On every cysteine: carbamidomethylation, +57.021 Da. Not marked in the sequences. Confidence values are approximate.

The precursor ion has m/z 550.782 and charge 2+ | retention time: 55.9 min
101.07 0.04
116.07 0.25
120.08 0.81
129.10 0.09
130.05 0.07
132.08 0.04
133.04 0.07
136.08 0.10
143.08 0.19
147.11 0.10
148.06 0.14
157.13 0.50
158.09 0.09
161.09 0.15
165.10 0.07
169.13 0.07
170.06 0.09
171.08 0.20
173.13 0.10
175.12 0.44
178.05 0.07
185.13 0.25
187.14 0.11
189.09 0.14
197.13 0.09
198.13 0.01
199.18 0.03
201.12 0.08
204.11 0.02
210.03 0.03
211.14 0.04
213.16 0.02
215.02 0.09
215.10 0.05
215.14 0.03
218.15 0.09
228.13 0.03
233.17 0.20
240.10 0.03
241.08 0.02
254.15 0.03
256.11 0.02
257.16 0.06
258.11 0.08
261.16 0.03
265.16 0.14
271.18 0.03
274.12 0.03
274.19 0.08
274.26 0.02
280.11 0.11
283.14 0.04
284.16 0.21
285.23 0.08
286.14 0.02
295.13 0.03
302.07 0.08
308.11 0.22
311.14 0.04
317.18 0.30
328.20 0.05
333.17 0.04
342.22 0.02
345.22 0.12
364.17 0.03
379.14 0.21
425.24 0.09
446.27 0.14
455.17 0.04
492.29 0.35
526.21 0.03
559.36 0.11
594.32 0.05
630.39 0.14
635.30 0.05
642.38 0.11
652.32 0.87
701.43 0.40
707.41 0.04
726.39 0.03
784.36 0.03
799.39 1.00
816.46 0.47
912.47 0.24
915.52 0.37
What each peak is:
120.08: Imm-F
133.04: Imm-C(cam)
158.09: y1-NH3
161.09: a2
171.08: b2-H2O
175.12: y1
187.14: int TL-CO
189.09: b2
197.13: int TL-H2O
215.14: int TL
233.17: int LF-CO
257.16: y2-NH3
261.16: int LF
274.19: y2
280.11: int FC-CO
284.16: b3-H2O
308.11: int FC
328.20: y3-NH3
345.22: y3
379.14: int CFA
455.17: int FCF
492.29: y4
652.32: y5
799.39: y6
912.47: y7
Candidates:
1. STLFCFAVR (secure)
Formula: C50H77N13O13S
Explained intensity: 50%
Bonds covered: 7 of 8
Measured neutral mass: 1099.549 Da

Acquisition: Taxonomy: Mus musculus. Splenic dendritic cells (Flt3-L expanded) lysed; reduced (TCEP), alkylated (iodoacetamide), digested with Lys-C, trypsin and Glu-C; C18 desalted. Easy nLC 1000, 120 min gradient, Q Exactive HF positive DDA top15 HCD; technical duplicates. For digestion, trypsin was used. Acquired on Q Exactive HF.